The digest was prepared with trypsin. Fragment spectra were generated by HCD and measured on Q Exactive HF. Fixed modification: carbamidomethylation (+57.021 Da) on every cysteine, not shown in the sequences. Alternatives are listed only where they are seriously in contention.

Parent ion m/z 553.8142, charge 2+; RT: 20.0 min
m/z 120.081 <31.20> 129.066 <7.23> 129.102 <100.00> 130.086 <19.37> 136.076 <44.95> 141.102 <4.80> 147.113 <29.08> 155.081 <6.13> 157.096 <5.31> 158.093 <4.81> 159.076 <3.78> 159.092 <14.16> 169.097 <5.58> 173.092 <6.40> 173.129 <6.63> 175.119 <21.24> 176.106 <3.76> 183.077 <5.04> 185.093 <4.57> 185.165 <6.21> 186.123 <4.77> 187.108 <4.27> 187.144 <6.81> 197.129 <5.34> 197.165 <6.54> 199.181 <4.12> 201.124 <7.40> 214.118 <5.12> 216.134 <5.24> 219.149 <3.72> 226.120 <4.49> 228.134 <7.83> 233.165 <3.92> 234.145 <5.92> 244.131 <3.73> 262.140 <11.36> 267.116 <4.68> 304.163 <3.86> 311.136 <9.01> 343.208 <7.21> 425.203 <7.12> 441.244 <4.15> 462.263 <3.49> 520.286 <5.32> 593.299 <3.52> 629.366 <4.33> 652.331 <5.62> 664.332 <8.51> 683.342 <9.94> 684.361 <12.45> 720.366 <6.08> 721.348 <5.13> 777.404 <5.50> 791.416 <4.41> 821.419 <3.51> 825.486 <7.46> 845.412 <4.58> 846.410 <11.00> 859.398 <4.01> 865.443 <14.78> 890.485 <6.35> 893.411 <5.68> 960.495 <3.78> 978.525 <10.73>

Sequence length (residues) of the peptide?
9 residues long.

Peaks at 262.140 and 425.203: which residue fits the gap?
The step is 163.063; tyrosine (Y) has residue mass 163.063 and matches it.

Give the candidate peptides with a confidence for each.
KLNVNLYDK
Match confidence: secure, 99%
Not ruled out: nothing close

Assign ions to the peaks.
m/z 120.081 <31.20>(?) 129.066 <7.23>(?) 129.102 <100.00>(y1-H2O) 130.086 <19.37>(y1-NH3) 136.076 <44.95>(imm. Y) 141.102 <4.80>(?) 147.113 <29.08>(y1) 155.081 <6.13>(?) 157.096 <5.31>(?) 158.093 <4.81>(?) 159.076 <3.78>(?) 159.092 <14.16>(?) 169.097 <5.58>(?) 173.092 <6.40>(?) 173.129 <6.63>(?) 175.119 <21.24>(?) 176.106 <3.76>(?) 183.077 <5.04>(?) 185.093 <4.57>(?) 185.165 <6.21>(?) 186.123 <4.77>(?) 187.108 <4.27>(?) 187.144 <6.81>(?) 197.129 <5.34>(?) 197.165 <6.54>(?) 199.181 <4.12>(?) 201.124 <7.40>(?) 214.118 <5.12>(?) 216.134 <5.24>(?) 219.149 <3.72>(b4-H2O 2+) 226.120 <4.49>(?) 228.134 <7.83>(?) 233.165 <3.92>(?) 234.145 <5.92>(?) 244.131 <3.73>(y2-H2O) 262.140 <11.36>(y2) 267.116 <4.68>(?) 304.163 <3.86>(?) 311.136 <9.01>(?) 343.208 <7.21>(?) 425.203 <7.12>(y3) 441.244 <4.15>(internal LNVN) 462.263 <3.49>(?) 520.286 <5.32>(?) 593.299 <3.52>(?) 629.366 <4.33>(?) 652.331 <5.62>(y5) 664.332 <8.51>(?) 683.342 <9.94>(?) 684.361 <12.45>(?) 720.366 <6.08>(?) 721.348 <5.13>(?) 777.404 <5.50>(?) 791.416 <4.41>(?) 821.419 <3.51>(?) 825.486 <7.46>(?) 845.412 <4.58>(?) 846.410 <11.00>(?) 859.398 <4.01>(?) 865.443 <14.78>(y7) 890.485 <6.35>(?) 893.411 <5.68>(?) 960.495 <3.78>(?) 978.525 <10.73>(y8)